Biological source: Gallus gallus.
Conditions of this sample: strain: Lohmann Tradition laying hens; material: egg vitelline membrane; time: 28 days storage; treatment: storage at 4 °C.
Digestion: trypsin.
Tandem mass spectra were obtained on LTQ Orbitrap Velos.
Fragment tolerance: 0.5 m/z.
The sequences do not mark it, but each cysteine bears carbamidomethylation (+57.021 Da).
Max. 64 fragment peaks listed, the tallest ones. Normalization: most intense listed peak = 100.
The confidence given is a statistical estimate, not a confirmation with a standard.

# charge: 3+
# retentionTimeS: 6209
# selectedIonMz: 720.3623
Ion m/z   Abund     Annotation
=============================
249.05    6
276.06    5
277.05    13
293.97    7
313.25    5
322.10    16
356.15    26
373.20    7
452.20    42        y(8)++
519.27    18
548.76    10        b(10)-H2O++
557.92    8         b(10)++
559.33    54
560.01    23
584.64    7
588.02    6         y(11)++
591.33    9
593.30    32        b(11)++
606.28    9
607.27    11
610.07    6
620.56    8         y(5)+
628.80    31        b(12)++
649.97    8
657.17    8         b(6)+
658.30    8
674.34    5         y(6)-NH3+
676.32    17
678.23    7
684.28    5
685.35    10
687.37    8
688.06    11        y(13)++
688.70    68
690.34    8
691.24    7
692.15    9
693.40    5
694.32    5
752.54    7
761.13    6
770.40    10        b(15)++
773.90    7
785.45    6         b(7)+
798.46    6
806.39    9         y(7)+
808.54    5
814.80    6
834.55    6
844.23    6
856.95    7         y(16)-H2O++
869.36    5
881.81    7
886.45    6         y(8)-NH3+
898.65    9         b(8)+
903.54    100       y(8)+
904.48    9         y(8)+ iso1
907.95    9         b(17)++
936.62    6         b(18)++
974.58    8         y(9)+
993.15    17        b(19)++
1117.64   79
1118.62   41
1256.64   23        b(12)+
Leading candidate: IDLSNNQISEAAPDAFQGLR
Confidence in the match: 99%
Modifications: none; Elemental formula: C92H147N27O33; Error: -0.2 ppm; Matched intensity: 40%; Backbone bonds with an ion: 12 of 19; Protein: Slit homolog 2 protein (SLIT2, A0A8V0Y6V4); Taxon: Gallus gallus; Neutral mass: 2158.065 Da; Order taken from the database: I1-N6, D14-A15, F16-Q17